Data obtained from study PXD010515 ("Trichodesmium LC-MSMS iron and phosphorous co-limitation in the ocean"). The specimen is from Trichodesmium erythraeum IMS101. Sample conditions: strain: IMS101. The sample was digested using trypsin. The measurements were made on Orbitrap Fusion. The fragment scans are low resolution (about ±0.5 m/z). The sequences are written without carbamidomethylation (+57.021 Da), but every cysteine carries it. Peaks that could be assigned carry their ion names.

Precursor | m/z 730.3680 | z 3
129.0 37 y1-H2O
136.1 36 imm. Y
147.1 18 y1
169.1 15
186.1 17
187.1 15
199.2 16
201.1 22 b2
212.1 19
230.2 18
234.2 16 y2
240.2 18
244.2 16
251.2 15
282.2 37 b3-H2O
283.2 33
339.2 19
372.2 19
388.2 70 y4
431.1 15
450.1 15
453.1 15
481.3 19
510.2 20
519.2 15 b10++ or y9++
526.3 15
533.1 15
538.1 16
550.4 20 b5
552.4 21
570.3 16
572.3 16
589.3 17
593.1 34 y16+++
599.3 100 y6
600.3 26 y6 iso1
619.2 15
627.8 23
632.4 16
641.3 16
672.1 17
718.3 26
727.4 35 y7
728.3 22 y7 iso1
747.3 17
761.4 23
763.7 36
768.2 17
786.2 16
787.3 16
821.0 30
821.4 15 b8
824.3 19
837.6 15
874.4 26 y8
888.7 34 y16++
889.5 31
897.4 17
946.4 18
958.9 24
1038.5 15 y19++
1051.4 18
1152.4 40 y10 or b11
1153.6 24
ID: LSVLHDGVDTDYFKPNPGSK [0.99]
Molecular formula: C98H149N25O32
Mass error: +1.0 ppm
Cleavages seen: 11 of 19
Protein: Glycosyl transferase, group 1 (Tery_1356, Q116A5)
Position in protein: 182-201
Taxon: Trichodesmium erythraeum
Neutral mass: 2188.082 Da
Stretches of unproven order: V3-L4, D6-V8, D9-Y12, P15-N16, P17-G18